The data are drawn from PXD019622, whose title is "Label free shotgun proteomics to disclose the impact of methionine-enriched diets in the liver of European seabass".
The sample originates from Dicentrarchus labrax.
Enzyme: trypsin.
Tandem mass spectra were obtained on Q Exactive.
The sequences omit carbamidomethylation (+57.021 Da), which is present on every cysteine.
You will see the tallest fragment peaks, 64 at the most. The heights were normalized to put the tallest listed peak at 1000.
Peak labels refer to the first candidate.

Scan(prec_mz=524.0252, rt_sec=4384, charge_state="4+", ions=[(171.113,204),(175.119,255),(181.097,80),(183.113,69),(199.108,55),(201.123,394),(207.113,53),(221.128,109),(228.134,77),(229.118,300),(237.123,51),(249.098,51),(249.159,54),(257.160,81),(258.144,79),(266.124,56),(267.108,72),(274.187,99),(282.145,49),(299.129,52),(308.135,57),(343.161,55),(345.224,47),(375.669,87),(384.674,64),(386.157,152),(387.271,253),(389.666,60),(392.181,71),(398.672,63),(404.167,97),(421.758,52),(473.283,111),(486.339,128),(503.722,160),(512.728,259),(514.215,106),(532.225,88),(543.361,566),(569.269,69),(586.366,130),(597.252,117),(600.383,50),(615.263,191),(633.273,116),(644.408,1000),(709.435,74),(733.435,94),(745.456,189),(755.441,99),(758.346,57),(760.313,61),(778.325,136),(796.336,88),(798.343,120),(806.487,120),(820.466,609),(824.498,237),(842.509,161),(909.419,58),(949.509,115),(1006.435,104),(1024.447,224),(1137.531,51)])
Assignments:
175.119 → y1 +R
274.187 → y2 +V
387.271 → y3 +I
486.339 → y4 +V
543.361 → y5 +G
644.408 → y6 +T
745.456 → y7 +T
842.509 → y8 +P
421.758 → y8++
267.108 → b2 +EH
404.167 → b3 +H
532.225 → b4 +Q
633.273 → b5 +T
796.336 → b6 +Y
398.672 → b6++
909.419 → b7 +L
1024.447 → b8 +D
512.728 → b8++
1137.531 → b9 +L
569.269 → b9++
257.160 → y2-NH3
824.498 → y8-H2O
249.098 → b2-H2O
386.157 → b3-H2O
514.215 → b4-H2O
615.263 → b5-H2O
308.135 → b5-H2O++
778.325 → b6-H2O
389.666 → b6-H2O++
1006.435 → b8-H2O
503.722 → b8-H2O++
171.113 → int(PT-CO)
181.097 → int(PT-H2O)
199.108 → int(PT)
201.123 → int(LD-CO)
228.134 → int(LN)
229.118 → int(LD)
258.144 → int(TGV)
266.124 → int(HQ)
343.161 → int(DLN)
392.181 → int(YLD)
Putative peptide: EHHQTYLDLNPTTGVIVR
Assignment confidence: 0.99
Competing matches: -
Modifications: none | Calculated mass: 2092.0702 Da | Matched intensity: 73% | Backbone bonds with an ion: 16 of 17 | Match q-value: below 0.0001 | Order taken from the database: E1-H2